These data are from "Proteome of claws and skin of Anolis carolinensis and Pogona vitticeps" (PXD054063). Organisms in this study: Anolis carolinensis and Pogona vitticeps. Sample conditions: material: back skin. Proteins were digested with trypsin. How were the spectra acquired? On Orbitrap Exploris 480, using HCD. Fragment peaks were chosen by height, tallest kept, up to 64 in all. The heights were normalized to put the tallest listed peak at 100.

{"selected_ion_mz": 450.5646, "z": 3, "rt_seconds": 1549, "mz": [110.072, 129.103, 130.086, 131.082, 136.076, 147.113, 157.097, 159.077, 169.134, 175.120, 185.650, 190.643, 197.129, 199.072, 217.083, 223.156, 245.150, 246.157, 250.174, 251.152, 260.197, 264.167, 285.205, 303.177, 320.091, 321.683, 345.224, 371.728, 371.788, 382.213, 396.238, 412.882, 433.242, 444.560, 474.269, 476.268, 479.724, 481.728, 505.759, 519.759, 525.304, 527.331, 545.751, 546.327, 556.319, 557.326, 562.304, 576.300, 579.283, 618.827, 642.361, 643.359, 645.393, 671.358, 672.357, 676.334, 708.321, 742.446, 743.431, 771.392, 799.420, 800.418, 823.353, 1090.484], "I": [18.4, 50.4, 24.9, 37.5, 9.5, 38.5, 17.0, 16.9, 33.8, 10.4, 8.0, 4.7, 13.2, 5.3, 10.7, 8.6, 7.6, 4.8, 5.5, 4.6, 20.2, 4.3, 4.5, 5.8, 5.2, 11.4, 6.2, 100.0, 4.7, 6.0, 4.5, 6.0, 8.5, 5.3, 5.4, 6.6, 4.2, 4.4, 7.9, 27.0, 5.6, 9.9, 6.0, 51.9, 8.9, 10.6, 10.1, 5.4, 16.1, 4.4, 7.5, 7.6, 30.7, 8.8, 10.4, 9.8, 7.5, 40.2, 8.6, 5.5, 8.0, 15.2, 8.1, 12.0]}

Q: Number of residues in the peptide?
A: Peptide length = 11 residues.

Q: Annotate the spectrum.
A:
129.10	y1-H2O
130.09	y1-NH3
147.11	y1
190.64	b3-H2O²⁺
260.20	y2
264.17	b4²⁺
285.21	b2
320.09	int. ECS
321.68	b5²⁺
444.56	prec-H2O³⁺
476.27	y4
527.33	b4
545.75	b9²⁺
579.28	y5
642.36	b5
708.32	y6
771.39	b6
823.35	y7
1090.48	b9

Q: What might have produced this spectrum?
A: RKLEDECSELK, probability 0.99